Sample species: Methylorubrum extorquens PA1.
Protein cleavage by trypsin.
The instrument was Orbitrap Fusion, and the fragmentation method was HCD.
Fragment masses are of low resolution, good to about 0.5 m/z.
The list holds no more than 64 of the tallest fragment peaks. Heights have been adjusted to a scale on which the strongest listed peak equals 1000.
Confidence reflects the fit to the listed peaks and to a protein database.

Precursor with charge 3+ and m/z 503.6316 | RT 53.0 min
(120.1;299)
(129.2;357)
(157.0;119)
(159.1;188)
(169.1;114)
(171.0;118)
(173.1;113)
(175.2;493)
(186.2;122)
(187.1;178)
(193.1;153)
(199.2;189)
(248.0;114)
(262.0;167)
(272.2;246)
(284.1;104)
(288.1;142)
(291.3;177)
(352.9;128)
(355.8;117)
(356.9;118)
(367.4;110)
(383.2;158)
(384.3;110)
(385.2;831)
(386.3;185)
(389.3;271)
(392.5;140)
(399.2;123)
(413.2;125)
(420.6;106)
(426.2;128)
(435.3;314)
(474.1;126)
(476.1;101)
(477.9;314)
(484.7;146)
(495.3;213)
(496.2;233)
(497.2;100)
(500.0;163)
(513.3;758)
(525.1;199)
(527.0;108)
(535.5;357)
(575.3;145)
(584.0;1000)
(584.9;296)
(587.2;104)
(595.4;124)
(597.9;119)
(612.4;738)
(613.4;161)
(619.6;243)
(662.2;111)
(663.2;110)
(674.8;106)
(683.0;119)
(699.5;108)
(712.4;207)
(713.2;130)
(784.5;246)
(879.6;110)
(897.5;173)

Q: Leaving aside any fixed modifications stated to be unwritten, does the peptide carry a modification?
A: None to report.

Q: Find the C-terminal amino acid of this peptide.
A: Residue: arginine (R).

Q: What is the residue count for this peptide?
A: 14 amino acid residues.

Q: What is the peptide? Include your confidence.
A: {"LKELGADGLVQPLR": "confident, 99%"}

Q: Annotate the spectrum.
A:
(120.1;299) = none
(129.2;357) = none
(157.0;119) = none
(159.1;188) = none
(169.1;114) = none
(171.0;118) = none
(173.1;113) = none
(175.2;493) = y1
(186.2;122) = b3^2
(187.1;178) = none
(193.1;153) = y3^2
(199.2;189) = none
(248.0;114) = none
(262.0;167) = none
(272.2;246) = none
(284.1;104) = none
(288.1;142) = none
(291.3;177) = none
(352.9;128) = none
(355.8;117) = none
(356.9;118) = none
(367.4;110) = none
(383.2;158) = none
(384.3;110) = none
(385.2;831) = y3
(386.3;185) = y3 M+1
(389.3;271) = none
(392.5;140) = none
(399.2;123) = none
(413.2;125) = none
(420.6;106) = none
(426.2;128) = none
(435.3;314) = none
(474.1;126) = none
(476.1;101) = none
(477.9;314) = none
(484.7;146) = y9^2
(495.3;213) = y4-H2O
(496.2;233) = none
(497.2;100) = none
(500.0;163) = none
(513.3;758) = y4 or y10^2
(525.1;199) = none
(527.0;108) = none
(535.5;357) = none
(575.3;145) = none
(584.0;1000) = none
(584.9;296) = none
(587.2;104) = none
(595.4;124) = b6-NH3 or y5-NH3
(597.9;119) = none
(612.4;738) = y5 or b6
(613.4;161) = none
(619.6;243) = none
(662.2;111) = none
(663.2;110) = none
(674.8;106) = none
(683.0;119) = none
(699.5;108) = none
(712.4;207) = none
(713.2;130) = none
(784.5;246) = b8
(879.6;110) = none
(897.5;173) = y8 or b9